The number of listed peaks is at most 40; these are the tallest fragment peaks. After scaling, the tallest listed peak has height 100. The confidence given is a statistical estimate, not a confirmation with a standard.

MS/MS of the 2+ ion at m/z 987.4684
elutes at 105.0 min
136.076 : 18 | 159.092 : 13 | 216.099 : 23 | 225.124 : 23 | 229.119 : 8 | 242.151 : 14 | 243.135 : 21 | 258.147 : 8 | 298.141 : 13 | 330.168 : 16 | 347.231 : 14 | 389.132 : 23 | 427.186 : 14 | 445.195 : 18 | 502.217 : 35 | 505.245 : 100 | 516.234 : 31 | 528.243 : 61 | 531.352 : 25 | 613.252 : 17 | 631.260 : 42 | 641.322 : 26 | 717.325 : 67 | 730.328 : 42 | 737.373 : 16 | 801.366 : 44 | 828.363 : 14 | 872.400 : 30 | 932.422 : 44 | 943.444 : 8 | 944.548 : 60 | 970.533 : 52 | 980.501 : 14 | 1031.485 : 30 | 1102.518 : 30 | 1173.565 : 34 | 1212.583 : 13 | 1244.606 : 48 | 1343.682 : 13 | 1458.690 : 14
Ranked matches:
1. [+42.0106]-SLSDADVAAAVSQPDPC[+57.0215]TK - almost certain
Modifications: acetylation on the N-terminus and carbamidomethylation on C17
Monoisotopic mass: 1972.9048 Da
Share of listed intensity explained: 68%
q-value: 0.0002
Organism: Nematostella vectensis
Measured neutral mass: 1972.922 Da
Order not shown by the fragments: S1-L2, S12-Q13, P14-D15, P16-K19
Identified fragments:
505.245 → y4
717.325 → y6
1244.606 → y12
932.422 → y8
801.366 → b8
730.328 → b7
631.260 → b6
1173.565 → y11
516.234 → b5
872.400 → b9
1102.518 → y10
1031.485 → y9
389.132 → int. SDAD
225.124 → b2-H2O
216.099 → int. SQ
243.135 → b2
445.195 → b4
613.252 → b6-H2O
330.168 → b3
427.186 → b4-H2O
828.363 → y7-NH3
1458.690 → y14
242.151 → int. VAA
1343.682 → y13
943.444 → b10
258.147 → int. AVS

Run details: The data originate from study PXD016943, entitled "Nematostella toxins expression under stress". Species: Nematostella vectensis. Experimental condition: material: whole polyps (3 females pooled); strain: North Carolina population; treatment: control (20 °C, normal conditions). Protein digestion was performed with trypsin. Which instrument and fragmentation? Q Exactive and HCD.